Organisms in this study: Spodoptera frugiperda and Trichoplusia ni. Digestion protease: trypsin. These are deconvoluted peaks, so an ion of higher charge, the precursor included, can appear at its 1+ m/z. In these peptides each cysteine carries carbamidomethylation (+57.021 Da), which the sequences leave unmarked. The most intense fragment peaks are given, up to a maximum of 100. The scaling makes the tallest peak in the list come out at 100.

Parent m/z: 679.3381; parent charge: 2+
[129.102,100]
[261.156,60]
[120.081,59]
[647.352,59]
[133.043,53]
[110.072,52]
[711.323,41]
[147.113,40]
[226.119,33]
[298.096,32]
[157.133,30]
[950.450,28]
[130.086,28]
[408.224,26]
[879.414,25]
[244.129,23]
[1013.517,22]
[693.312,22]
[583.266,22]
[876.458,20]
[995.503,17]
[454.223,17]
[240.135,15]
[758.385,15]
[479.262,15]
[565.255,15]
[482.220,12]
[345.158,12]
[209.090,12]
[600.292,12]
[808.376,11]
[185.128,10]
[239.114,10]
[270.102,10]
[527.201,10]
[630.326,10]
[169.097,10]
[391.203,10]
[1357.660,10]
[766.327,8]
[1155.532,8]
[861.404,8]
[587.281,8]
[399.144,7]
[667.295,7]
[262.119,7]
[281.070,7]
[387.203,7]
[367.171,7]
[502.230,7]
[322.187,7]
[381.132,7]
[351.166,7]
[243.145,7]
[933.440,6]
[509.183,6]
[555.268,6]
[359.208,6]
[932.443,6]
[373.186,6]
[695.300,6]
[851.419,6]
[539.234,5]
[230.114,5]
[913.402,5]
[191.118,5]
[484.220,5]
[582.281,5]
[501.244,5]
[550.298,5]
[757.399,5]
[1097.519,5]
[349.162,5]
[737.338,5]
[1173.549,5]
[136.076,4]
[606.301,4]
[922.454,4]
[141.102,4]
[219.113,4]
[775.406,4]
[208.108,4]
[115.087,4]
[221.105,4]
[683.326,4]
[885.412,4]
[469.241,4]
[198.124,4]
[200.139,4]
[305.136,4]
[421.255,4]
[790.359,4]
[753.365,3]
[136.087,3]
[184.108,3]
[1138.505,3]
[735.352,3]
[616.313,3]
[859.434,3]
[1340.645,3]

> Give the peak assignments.
| m/z | ion |
|---|---|
| 110.072 | imm. H |
| 120.081 | imm. F |
| 129.102 | y1-18 |
| 130.086 | y1-17 |
| 133.043 | imm. C(cam) |
| 141.102 | int. PA-28 |
| 147.113 | y1 |
| 157.133 | a2 |
| 169.097 | int. PA |
| 185.128 | b2 |
| 191.118 | int. AF-28 |
| 198.124 | int. QP-28 |
| 219.113 | int. AF |
| 221.105 | int. HT-18 |
| 226.119 | int. QP |
| 230.114 | int. TQ |
| 239.114 | int. HT |
| 240.135 | int. PAA |
| 243.145 | y2-18 |
| 244.129 | y2-17 |
| 261.156 | y2 |
| 262.119 | int. FN |
| 270.102 | int. CH-28 |
| 298.096 | int. CH |
| 345.158 | b3 |
| 349.162 | int. HTQ-18 |
| 367.171 | int. HTQ |
| 381.132 | int. CHT-18 |
| 387.203 | int. PAAF |
| 399.144 | int. CHT |
| 408.224 | y3 |
| 454.223 | a4 |
| 479.262 | y4 |
| 482.220 | b4 |
| 501.244 | int. PAAFN |
| 527.201 | int. CHTQ |
| 550.298 | y5 |
| 555.268 | a5 |
| 565.255 | b5-18 |
| 583.266 | b5 |
| 587.281 | y10^2 |
| 630.326 | y6-17 |
| 647.352 | y6 |
| 683.326 | a6 |
| 693.312 | b6-18 |
| 711.323 | b6 |
| 758.385 | y7-17 |
| 775.406 | y7 |
| 790.359 | b7-18 |
| 808.376 | b7 |
| 851.419 | a8 |
| 859.434 | y8-17 |
| 861.404 | b8-18 |
| 876.458 | y8 |
| 879.414 | b8 |
| 922.454 | a9 |
| 932.443 | b9-18 |
| 933.440 | b9-18 M+1 |
| 950.450 | b9 |
| 995.503 | y9-18 |
| 1013.517 | y9 |
| 1097.519 | b10 |
| 1155.532 | y10-18 |
| 1173.549 | y10 |
| 1357.660 | precursor |

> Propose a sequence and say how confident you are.
ALCHTQPAAFNK
Confidence in the match: 99%
Next best: none found